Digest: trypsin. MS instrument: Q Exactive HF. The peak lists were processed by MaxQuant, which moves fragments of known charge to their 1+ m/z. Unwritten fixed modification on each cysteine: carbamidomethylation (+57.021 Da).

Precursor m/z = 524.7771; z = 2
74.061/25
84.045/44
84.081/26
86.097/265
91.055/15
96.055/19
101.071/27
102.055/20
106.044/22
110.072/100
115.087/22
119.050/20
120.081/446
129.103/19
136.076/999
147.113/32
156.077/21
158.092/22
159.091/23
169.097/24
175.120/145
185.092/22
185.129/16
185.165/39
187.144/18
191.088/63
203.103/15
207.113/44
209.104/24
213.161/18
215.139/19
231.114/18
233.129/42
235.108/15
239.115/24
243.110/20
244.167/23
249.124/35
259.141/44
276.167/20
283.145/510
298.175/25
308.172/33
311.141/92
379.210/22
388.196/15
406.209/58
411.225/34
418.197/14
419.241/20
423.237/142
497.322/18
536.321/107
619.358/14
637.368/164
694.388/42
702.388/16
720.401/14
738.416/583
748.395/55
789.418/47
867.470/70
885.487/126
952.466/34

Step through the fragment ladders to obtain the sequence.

Precursor (2+) at m/z 524.7771: neutral mass 1047.540 Da.

y-ion series, C-terminus onward, starting at 19.018 (water plus a proton):
y1 175.120: +156.102 = R
y2 276.167: +101.047 = T
y3 423.237: +147.070 = F
y4 536.321: +113.084 = L/I
y5 637.368: +101.047 = T
y6 738.416: +101.048 = T
y7 885.487: +147.071 = F
From the last y ion to the whole peptide (MH+): 163.06 = Y

matched_peptide = YFTTIFTR; calculated_mass = 1047.539 Da. Telling L from I takes more than these masses.

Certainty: 0.99
Labelled peaks: {"175.120": "y1", "276.167": "y2", "423.237": "y3", "536.321": "y4", "637.368": "y5", "738.416": "y6", "885.487": "y7", "311.141": "b2", "158.092": "y1-NH3", "259.141": "y2-NH3", "406.209": "y3-NH3", "619.358": "y5-H2O", "720.401": "y6-H2O", "867.470": "y7-H2O", "283.145": "a2", "185.092": "internal-TT-H2O", "187.144": "internal-TI-CO", "203.103": "internal-TT", "215.139": "internal-TI", "231.114": "internal-FT-H2O", "249.124": "internal-FT", "74.061": "imm. T", "86.097": "imm. L/I", "120.081": "imm. F", "136.076": "imm. Y"}